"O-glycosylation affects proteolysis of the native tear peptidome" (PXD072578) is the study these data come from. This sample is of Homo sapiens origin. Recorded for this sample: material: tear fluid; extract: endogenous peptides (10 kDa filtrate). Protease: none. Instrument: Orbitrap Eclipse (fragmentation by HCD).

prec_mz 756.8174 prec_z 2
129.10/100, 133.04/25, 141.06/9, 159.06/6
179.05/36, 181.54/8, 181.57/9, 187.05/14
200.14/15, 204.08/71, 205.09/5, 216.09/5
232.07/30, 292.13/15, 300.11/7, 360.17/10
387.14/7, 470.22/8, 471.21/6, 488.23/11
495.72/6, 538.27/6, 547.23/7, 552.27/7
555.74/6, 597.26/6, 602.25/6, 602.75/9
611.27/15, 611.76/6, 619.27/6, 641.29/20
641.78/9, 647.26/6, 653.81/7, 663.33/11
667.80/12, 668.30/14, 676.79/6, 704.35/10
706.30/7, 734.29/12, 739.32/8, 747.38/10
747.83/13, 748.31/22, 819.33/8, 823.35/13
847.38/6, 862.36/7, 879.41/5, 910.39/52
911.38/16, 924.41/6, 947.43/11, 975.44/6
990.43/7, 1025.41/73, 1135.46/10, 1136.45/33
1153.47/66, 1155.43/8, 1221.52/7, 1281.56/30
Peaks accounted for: 179.05: y1 | 292.13: y2 | 663.33: y5 | 823.35: y6 | 910.39: y7 | 1025.41: y8 | 1153.47: y9 | 1281.56: y10 | 641.29: y10++ | 232.07: b2 | 360.17: b3 | 488.23: b4 | 547.23: b9++ | 1221.52: b10 | 611.27: b10++ | 667.80: b11++ | 1135.46: y9-H2O | 1136.45: y9-NH3 | 668.30: y11-NH3++ | 470.22: b4-H2O | 602.25: b10-H2O++ | 602.75: b10-NH3++ | 133.04: a1 | 204.08: a2 | 748.31: prec-NH3++ | 200.14: int AK
ID: C[+57.0215]AKQDSC[+57.0215]RSQLC[+57.0215]
Estimated probability: 99%
Mods: carbamidomethylation on C1, carbamidomethylation on C7 and carbamidomethylation on C12; Theoretical neutral mass: 1511.6279 Da; Precursor mass error: -5.1 ppm; Explained intensity: 62%; Bonds covered: 9 of 11; Measured neutral mass: 1511.620 Da